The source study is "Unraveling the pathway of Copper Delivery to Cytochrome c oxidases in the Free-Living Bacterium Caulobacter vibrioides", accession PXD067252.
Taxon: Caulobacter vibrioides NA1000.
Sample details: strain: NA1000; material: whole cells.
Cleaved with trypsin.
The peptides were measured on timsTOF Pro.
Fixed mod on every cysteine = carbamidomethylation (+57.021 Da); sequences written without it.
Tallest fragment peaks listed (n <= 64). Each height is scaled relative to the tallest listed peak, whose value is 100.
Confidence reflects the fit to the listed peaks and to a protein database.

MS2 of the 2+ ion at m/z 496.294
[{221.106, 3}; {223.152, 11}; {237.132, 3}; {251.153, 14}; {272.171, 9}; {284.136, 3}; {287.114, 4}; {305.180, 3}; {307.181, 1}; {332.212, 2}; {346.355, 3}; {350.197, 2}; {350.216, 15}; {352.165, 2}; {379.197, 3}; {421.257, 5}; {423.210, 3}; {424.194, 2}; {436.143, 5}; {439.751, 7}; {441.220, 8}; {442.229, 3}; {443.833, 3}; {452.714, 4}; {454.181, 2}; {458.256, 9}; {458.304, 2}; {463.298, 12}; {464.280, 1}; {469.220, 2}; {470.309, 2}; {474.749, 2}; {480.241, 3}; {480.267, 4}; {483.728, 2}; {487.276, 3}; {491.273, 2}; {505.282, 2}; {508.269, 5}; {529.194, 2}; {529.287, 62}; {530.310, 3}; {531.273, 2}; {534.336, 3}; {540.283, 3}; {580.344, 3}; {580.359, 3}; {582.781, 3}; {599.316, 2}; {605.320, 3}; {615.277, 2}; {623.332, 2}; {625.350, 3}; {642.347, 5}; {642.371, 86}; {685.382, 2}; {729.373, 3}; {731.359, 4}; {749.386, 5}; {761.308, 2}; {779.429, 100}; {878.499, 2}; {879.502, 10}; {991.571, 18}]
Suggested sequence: IVHLAWPR - 0.99
Modified residues: none | Monoisotopic mass: 990.5763 Da | Bond coverage: 6 of 7 | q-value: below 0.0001 | Measured neutral mass: 990.573 Da | Order not fixed by the main ion series: P7-R8
Annotated peaks:
[{221.106, 3} "?"; {223.152, 11} "b4-H2O++"; {237.132, 3} "int(VH)"; {251.153, 14} "?"; {272.171, 9} "y2"; {284.136, 3} "?"; {287.114, 4} "?"; {305.180, 3} "?"; {307.181, 1} "?"; {332.212, 2} "b3-H2O"; {346.355, 3} "?"; {350.197, 2} "?"; {350.216, 15} "b3"; {352.165, 2} "?"; {379.197, 3} "?"; {421.257, 5} "int(VHLA)"; {423.210, 3} "?"; {424.194, 2} "?"; {436.143, 5} "?"; {439.751, 7} "y7++"; {441.220, 8} "y3-NH3"; {442.229, 3} "?"; {443.833, 3} "?"; {452.714, 4} "?"; {454.181, 2} "?"; {458.256, 9} "y3"; {458.304, 2} "?"; {463.298, 12} "b4"; {464.280, 1} "?"; {469.220, 2} "?"; {470.309, 2} "?"; {474.749, 2} "?"; {480.241, 3} "?"; {480.267, 4} "?"; {483.728, 2} "?"; {487.276, 3} "?"; {491.273, 2} "?"; {505.282, 2} "?"; {508.269, 5} "int(HLAW)"; {529.194, 2} "?"; {529.287, 62} "y4"; {530.310, 3} "?"; {531.273, 2} "?"; {534.336, 3} "b5"; {540.283, 3} "?"; {580.344, 3} "?"; {580.359, 3} "?"; {582.781, 3} "?"; {599.316, 2} "?"; {605.320, 3} "?"; {615.277, 2} "?"; {623.332, 2} "?"; {625.350, 3} "y5-NH3"; {642.347, 5} "?"; {642.371, 86} "y5"; {685.382, 2} "?"; {729.373, 3} "?"; {731.359, 4} "?"; {749.386, 5} "?"; {761.308, 2} "?"; {779.429, 100} "y6"; {878.499, 2} "y7"; {879.502, 10} "?"; {991.571, 18} "?"]